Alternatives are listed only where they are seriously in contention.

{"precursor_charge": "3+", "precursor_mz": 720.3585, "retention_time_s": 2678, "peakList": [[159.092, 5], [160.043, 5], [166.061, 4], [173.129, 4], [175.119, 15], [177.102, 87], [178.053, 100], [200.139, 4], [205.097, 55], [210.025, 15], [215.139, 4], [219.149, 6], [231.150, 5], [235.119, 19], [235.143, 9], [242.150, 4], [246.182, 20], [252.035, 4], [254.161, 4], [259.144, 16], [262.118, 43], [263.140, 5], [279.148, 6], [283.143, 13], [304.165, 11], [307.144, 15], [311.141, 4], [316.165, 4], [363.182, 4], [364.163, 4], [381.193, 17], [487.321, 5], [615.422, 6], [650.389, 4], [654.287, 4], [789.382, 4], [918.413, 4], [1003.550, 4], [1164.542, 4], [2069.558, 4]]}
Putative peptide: GFGFVYFNSHDSADKAAVVK - 0.90
Formula: C100H143N25O29; Calculated mass: 2158.0484 Da; Precursor mass error: +2.5 ppm; Matched intensity: 50%; Cleavages seen: 7 of 19; Residues whose order the peaks leave open: G1-F2, F4-H10, D11-D14, V19-K20
Annotated peaks: y3++ = 173.129, a2 = 177.102, internal KA = 200.139, b2 = 205.097, internal VY-CO = 235.143, internal AAV = 242.150, y2 = 246.182, b3 = 262.118, internal VY = 263.140, internal YF-CO = 283.143, internal GFV = 304.165, internal YF = 311.141, y5 = 487.321, y6 = 615.422, y10 = 1003.550

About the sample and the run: The analysed material came from Xenopus laevis. The sample: material: oocyte lysate, cross-linked, size-exclusion void-volume fractions; time: stage II oocyte. The protease here was trypsin. Source instrument: Q Exactive.